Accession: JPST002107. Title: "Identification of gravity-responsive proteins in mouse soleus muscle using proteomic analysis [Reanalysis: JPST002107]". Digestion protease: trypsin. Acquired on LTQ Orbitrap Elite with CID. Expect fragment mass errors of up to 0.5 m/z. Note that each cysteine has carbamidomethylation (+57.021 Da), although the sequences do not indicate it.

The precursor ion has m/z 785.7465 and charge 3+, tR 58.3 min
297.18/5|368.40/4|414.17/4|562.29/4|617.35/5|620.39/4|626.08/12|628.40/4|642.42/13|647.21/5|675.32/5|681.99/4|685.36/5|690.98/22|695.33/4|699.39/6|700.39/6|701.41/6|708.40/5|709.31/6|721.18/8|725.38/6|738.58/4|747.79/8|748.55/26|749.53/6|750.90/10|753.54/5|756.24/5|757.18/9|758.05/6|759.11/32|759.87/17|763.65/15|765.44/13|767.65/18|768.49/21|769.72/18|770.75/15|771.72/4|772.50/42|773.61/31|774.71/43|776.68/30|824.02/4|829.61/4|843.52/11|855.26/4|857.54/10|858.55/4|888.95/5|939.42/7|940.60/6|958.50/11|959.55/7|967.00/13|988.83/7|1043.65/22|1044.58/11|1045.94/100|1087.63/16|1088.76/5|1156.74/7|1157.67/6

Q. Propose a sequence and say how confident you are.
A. QHPDTLKFTSIEDAPITVQSK
How sure: almost certain, 99%
Alternative assignments: none in contention

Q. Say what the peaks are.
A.
m/z 626.08: b11-H2O(2+)
m/z 699.39: b12(2+)
m/z 747.79: b13-H2O(2+)
m/z 757.18: b13(2+)
m/z 768.49: y14(2+)
m/z 772.50: y7
m/z 843.52: y8
m/z 958.50: y9
m/z 959.55: y9 iso1
m/z 1045.94: y19(2+)
m/z 1087.63: y10
m/z 1088.76: y10 iso1

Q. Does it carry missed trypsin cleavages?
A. 1, located after K7.

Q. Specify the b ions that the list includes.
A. b12 and b13.

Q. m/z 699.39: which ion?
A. The signal at m/z 699.39 is annotated b12(2+): the first 12 residues (QHPDTLKFTSIE), charge 2+.